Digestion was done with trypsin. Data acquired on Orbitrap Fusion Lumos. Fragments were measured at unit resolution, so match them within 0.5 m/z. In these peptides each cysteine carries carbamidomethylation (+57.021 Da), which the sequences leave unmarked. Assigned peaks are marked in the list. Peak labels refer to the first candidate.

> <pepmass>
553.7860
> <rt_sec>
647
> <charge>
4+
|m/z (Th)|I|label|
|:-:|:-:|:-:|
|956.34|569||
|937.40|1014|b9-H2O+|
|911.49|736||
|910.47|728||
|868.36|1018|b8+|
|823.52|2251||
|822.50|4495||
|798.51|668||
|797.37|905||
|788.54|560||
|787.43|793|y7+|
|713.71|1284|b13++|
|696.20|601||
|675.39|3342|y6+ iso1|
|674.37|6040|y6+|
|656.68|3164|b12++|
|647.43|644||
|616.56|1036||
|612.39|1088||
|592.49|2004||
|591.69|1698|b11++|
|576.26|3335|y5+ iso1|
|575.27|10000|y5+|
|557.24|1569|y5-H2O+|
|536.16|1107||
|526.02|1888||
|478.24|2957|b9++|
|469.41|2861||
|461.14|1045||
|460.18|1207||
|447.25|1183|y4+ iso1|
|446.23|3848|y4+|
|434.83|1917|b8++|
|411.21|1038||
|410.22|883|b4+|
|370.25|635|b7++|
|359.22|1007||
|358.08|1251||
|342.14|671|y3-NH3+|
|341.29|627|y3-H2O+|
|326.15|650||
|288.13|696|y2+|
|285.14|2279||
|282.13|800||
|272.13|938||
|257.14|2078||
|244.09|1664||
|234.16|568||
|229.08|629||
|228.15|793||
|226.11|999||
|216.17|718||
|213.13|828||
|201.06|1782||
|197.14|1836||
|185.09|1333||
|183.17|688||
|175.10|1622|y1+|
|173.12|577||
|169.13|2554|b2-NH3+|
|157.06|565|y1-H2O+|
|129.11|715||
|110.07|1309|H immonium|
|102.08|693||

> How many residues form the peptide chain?
Residue count: 20.

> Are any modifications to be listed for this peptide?
None to report.

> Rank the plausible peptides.
KGSHTDLESINENLVESALR, very strong

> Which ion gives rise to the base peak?
At m/z 575.27: y5+, corresponding to the last 5 residues (ESALR), charge 1+.

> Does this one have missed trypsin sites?
n = 1; after K1.

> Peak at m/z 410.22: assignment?
Identity of m/z 410.22: b4+ - the first 4 residues (KGSH), charge 1+.

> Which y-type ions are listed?
y1, y2, y4, y5, y6 and y7.